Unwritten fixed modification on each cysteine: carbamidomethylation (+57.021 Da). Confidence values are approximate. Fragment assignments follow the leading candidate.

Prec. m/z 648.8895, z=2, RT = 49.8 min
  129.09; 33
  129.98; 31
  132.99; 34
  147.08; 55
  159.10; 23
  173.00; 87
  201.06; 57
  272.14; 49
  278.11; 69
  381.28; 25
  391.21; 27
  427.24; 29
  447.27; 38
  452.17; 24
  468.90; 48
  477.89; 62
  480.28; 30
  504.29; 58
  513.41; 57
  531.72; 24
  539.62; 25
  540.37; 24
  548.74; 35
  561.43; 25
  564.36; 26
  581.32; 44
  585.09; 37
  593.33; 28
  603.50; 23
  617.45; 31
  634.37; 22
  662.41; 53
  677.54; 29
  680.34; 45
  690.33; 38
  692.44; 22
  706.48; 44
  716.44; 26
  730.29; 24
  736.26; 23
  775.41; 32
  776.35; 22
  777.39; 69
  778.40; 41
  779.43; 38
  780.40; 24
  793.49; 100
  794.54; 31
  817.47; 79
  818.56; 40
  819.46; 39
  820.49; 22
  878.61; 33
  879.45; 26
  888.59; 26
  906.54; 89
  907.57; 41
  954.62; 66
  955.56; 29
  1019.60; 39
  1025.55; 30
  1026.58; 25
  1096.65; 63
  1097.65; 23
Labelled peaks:
147.08 y1
278.11 y2
391.21 y3
504.29 y4
617.45 y5
716.44 y6
817.47 y7
954.62 y8
477.89 y8^2
1025.55 y9
513.41 y9^2
1096.65 y10
548.74 y10^2
201.06 b2
272.14 b3
480.28 b5
581.32 b6
680.34 b7
793.49 b8
906.54 b9
1019.60 b10
129.09 y1-H2O
775.41 b8-H2O
888.59 b9-H2O
173.00 a2
452.17 a5
794.54 b8+i
818.56 y7+i
907.57 b9+i
955.56 y8+i
1097.65 y10+i
Best candidate: SIAAHTVILLMK (confident, 99%)
Modifications: none | Monoisotopic mass: 1295.7635 Da | Explained intensity: 59% | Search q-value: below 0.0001

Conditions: This sample is of Arabidopsis thaliana origin. Recorded for this sample: treatment: CLE45 peptide; material: roots; dose: 20 nM; time: 3 h treatment; extract: anti-GFP immunoprecipitate, gel lane 15-250 kDa. Enzyme used for proteolysis: trypsin. Source instrument: Orbitrap Fusion. Fragment tolerance: 0.5 m/z.